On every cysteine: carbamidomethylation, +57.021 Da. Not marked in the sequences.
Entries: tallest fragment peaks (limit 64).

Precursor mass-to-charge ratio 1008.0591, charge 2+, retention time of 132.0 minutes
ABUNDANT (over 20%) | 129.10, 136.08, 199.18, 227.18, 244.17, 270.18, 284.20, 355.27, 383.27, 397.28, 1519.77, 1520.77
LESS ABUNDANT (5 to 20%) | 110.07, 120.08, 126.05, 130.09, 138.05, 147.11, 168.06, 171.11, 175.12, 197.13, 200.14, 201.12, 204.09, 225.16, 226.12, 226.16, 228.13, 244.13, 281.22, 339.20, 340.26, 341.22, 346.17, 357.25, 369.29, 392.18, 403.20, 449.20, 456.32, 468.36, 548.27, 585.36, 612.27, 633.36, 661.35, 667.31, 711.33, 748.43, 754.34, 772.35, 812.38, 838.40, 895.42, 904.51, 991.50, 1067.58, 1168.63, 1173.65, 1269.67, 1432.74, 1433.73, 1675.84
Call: ILIGVSYTTYGVYEVIPK (confidence 99%)
Mass error: +0.5 ppm
Matched intensity: 69%
Backbone bonds with an ion: 15 of 17
Source protein: Xaa-Pro aminopeptidase 2 (Xpnpep2, B1AVD1)
Precursor neutral mass: 2014.104 Da
Order taken from the database: none
Identified fragments:
* 129.10 = y1-H2O
* 130.09 = y1-NH3
* 136.08 = imm(Y)
* 147.11 = y1
* 171.11 = IG internal
* 199.18 = a2
* 226.12 = GVS-H2O internal
* 226.16 = y2-H2O
* 227.18 = b2
* 244.13 = GVS internal
* 244.17 = y2
* 270.18 = IGV internal
* 284.20 = LIG internal
* 340.26 = b3
* 357.25 = y3
* 369.29 = a4
* 383.27 = LIGV internal
* 392.18 = VYE internal
* 397.28 = b4
* 449.20 = GVYE internal
* 456.32 = y4
* 585.36 = y5
* 748.43 = y6
* 904.51 = y8
* 1067.58 = y9
* 1168.63 = b11
* 1269.67 = y11
* 1432.74 = y12
* 1519.77 = y13
* 1520.77 = y13 M+1
* 1675.84 = y15

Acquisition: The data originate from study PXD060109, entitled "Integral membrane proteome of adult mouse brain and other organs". Taxon: Mus musculus. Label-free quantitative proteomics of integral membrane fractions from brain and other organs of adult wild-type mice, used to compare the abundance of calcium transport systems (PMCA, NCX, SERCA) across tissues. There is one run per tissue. Sample conditions: genotype: wild type; material: intestine; extract: integral membrane fraction (carbonate-extracted); time: adult. Digestion: trypsin.